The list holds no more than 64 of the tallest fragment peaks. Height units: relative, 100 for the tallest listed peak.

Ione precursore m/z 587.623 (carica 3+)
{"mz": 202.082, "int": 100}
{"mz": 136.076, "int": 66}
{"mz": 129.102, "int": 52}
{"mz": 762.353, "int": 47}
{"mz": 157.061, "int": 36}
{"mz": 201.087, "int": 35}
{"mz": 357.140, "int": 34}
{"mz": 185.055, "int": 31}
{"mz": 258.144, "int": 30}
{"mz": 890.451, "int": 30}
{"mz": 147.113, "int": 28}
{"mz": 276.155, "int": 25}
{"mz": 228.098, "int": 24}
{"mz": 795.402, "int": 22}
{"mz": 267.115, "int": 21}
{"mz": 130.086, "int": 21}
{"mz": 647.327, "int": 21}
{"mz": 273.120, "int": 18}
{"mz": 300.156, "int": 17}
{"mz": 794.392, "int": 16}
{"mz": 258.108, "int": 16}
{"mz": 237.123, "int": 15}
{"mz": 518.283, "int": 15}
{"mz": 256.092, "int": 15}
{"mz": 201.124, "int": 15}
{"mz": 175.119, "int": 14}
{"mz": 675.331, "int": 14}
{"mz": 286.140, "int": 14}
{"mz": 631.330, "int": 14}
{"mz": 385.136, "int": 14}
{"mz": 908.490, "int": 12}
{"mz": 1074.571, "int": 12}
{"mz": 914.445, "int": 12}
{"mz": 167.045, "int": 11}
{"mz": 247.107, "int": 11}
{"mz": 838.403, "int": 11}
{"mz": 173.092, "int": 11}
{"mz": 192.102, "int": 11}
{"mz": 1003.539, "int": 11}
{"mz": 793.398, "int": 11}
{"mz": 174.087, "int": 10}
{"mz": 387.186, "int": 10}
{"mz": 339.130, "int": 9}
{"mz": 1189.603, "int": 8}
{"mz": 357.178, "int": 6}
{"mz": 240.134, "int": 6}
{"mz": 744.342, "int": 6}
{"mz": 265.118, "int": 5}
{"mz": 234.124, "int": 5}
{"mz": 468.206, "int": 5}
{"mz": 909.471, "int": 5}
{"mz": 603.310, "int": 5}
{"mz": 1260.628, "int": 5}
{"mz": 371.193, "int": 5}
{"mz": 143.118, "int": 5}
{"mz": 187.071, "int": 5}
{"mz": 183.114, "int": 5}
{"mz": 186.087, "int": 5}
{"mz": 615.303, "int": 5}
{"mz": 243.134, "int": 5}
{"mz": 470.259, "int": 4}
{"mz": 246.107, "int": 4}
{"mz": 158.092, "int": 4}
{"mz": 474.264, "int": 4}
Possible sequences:
  SNAEVADALKN[Deamidated]ELEEK (0.99)
Modified residues: deamidation on N11; Calculated mass: 1759.8476 Da; Bonds covered: 12 of 15; Measured neutral mass: 1759.847 Da; Order taken from the database: S1-N2, E4-V5, L13-E14
Matched peaks: 129.102 is y1-H2O | 130.086 is y1-NH3 | 147.113 is y1 | 158.092 is internal-NA-CO | 173.092 is internal-AE-CO | 174.087 is a2 | 185.055 is b2-NH3 | 186.087 is internal-NA | 187.071 is internal-AD | 201.087 is internal-AE | 202.082 is b2 | 243.134 is internal-EL | 256.092 is b3-NH3 | 258.108 is internal-ADA | 258.144 is y2-H2O | 273.120 is b3 | 276.155 is y2 | 286.140 is internal-VAD | 300.156 is internal-AEV | 357.178 is internal-VADA | 371.193 is internal-AEVA | 385.136 is b4-NH3 | 387.186 is y3-H2O | 518.283 is y4 | 647.327 is y5 | 744.342 is y6-H2O | 762.353 is y6 | 890.451 is y7 | 1003.539 is y8 | 1074.571 is y9 | 1189.603 is y10 | 1260.628 is y11

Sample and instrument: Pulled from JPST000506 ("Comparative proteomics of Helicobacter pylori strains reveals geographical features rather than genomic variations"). Conditions of this sample: organism: Helicobacter pylori. The peptides result from digestion with trypsin.